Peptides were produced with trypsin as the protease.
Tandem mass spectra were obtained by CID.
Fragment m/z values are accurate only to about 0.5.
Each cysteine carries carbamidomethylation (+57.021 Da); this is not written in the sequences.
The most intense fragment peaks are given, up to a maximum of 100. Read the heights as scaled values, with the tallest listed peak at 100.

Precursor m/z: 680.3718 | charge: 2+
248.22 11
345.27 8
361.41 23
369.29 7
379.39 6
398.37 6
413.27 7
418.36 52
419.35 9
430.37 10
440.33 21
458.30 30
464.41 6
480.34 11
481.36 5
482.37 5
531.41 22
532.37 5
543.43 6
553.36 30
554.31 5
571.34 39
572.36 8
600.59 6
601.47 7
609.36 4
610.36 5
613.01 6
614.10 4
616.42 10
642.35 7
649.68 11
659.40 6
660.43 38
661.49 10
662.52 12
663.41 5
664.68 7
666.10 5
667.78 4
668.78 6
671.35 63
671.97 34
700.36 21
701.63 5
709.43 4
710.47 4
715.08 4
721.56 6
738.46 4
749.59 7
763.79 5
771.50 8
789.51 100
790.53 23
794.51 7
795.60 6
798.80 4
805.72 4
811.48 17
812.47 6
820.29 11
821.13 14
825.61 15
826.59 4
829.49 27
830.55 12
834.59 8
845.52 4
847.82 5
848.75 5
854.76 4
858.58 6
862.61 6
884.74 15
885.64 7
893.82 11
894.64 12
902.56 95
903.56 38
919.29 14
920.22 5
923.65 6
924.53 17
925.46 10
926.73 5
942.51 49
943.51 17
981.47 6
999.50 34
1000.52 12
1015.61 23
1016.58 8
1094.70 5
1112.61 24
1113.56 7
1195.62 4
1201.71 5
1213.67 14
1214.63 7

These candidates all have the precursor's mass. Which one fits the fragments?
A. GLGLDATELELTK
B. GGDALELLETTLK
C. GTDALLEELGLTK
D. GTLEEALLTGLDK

Best fit: C

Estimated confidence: 99%
Annotated peaks: 248.22 is y2 | 345.27 is b4 | 361.41 is y3 | 418.36 is y4 | 419.35 is y4 13C | 440.33 is b5-H2O | 458.30 is b5 | 531.41 is y5 | 532.37 is y5 13C | 553.36 is b6-H2O | 554.31 is b6-H2O 13C | 571.34 is b6 | 572.36 is b6 13C | 642.35 is y6-H2O | 660.43 is y6 | 661.49 is y6 13C | 671.35 is p-H2O^2 | 700.36 is b7 | 771.50 is y7-H2O | 789.51 is y7 | 790.53 is y7 13C | 811.48 is b8-H2O | 812.47 is b8-H2O 13C | 829.49 is b8 | 830.55 is b8 13C | 902.56 is y8 | 903.56 is y8 13C | 924.53 is b9-H2O | 925.46 is b9-H2O 13C | 942.51 is b9 | 943.51 is b9 13C | 981.47 is b10-H2O | 999.50 is b10 | 1000.52 is b10 13C | 1015.61 is y9 | 1016.58 is y9 13C | 1094.70 is b11-H2O | 1112.61 is b11 | 1113.56 is b11 13C | 1195.62 is b12-H2O | 1201.71 is y11 | 1213.67 is b12 | 1214.63 is b12 13C